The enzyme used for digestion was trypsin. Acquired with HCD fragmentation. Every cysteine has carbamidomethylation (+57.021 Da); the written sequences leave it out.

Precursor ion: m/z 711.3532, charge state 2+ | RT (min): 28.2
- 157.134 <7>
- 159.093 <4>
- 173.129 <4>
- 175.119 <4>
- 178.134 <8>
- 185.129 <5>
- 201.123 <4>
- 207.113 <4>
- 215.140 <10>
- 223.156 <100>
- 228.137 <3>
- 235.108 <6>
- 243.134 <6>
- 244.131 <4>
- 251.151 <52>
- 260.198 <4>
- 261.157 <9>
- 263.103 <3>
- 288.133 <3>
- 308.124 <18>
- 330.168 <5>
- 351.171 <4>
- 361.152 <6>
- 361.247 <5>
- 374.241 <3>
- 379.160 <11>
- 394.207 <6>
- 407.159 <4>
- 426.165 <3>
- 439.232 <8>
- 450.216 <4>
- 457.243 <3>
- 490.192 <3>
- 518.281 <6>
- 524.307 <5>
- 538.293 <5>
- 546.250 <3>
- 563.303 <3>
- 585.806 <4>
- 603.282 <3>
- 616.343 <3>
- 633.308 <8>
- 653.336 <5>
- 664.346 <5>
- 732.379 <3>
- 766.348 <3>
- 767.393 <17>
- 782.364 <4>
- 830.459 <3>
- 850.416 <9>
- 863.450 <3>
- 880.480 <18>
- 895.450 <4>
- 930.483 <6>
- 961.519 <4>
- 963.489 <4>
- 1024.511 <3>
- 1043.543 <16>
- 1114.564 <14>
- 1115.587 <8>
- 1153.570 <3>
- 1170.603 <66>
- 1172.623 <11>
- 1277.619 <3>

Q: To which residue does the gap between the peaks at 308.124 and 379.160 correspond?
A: Spacing 71.036 -> alanine (A), residue mass 71.037.

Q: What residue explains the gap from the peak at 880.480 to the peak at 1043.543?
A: Gap 163.063: tyrosine (Y), residue mass 163.063.

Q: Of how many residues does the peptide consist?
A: Residues: 12.

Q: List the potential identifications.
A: SGYAYINEYTIK
Posterior probability: 99%

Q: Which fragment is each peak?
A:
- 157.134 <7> ?
- 159.093 <4> ?
- 173.129 <4> ?
- 175.119 <4> ?
- 178.134 <8> ?
- 185.129 <5> ?
- 201.123 <4> ?
- 207.113 <4> ?
- 215.140 <10> ?
- 223.156 <100> ?
- 228.137 <3> ?
- 235.108 <6> ?
- 243.134 <6> ?
- 244.131 <4> ?
- 251.151 <52> ?
- 260.198 <4> y_2
- 261.157 <9> ?
- 263.103 <3> ?
- 288.133 <3> ?
- 308.124 <18> b_3
- 330.168 <5> ?
- 351.171 <4> ?
- 361.152 <6> b_4-H2O
- 361.247 <5> y_3
- 374.241 <3> ?
- 379.160 <11> b_4
- 394.207 <6> ?
- 407.159 <4> int NEY
- 426.165 <3> ?
- 439.232 <8> ?
- 450.216 <4> ?
- 457.243 <3> ?
- 490.192 <3> ?
- 518.281 <6> ?
- 524.307 <5> y_4
- 538.293 <5> ?
- 546.250 <3> ?
- 563.303 <3> ?
- 585.806 <4> ?
- 603.282 <3> ?
- 616.343 <3> ?
- 633.308 <8> ?
- 653.336 <5> ?
- 664.346 <5> ?
- 732.379 <3> ?
- 766.348 <3> ?
- 767.393 <17> y_6
- 782.364 <4> ?
- 830.459 <3> ?
- 850.416 <9> ?
- 863.450 <3> y_7-NH3
- 880.480 <18> y_7
- 895.450 <4> ?
- 930.483 <6> ?
- 961.519 <4> ?
- 963.489 <4> ?
- 1024.511 <3> ?
- 1043.543 <16> y_8
- 1114.564 <14> y_9
- 1115.587 <8> ?
- 1153.570 <3> ?
- 1170.603 <66> ?
- 1172.623 <11> ?
- 1277.619 <3> ?